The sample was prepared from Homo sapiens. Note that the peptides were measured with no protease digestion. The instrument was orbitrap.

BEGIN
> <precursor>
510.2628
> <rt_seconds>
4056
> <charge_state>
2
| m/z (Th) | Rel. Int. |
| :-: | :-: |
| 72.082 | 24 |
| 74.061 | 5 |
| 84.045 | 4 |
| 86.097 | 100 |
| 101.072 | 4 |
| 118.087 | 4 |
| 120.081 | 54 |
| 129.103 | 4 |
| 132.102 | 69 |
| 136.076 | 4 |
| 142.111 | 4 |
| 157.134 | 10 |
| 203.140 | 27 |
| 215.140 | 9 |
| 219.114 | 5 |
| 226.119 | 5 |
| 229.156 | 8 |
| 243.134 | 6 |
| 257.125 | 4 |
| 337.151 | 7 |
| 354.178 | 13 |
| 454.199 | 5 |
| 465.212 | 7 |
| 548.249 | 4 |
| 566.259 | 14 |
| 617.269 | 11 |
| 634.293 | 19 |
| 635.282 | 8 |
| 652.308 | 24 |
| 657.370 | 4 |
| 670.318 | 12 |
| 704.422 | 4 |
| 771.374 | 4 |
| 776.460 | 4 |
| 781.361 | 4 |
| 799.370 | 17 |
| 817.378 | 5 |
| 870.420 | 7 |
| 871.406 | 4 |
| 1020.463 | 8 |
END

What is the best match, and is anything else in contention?
QPQQTSFAL
Est. probability: 99%
Other possibilities: none

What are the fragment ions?
132.102 is y1+ +L; 203.140 is y2+ +A; 226.119 is b2+ +QP; 354.178 is b3+ +Q; 670.318 is b6+ +QTS; 337.151 is b3-NH3+; 465.212 is b4-NH3+; 566.259 is b5-NH3+; 652.308 is b6-H2O+; 799.370 is b7-H2O+; 870.420 is b8-H2O+; 101.072 is a1+; 219.114 is internal-FA; 257.125 is internal-QQ; 74.061 is Imm-T; 84.045 is Imm-Q-NH3; 86.097 is Imm-L/I; 120.081 is Imm-F

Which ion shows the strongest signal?
m/z 86.097 is labelled Imm-L/I, which refers to the immonium ion of leucine or isoleucine.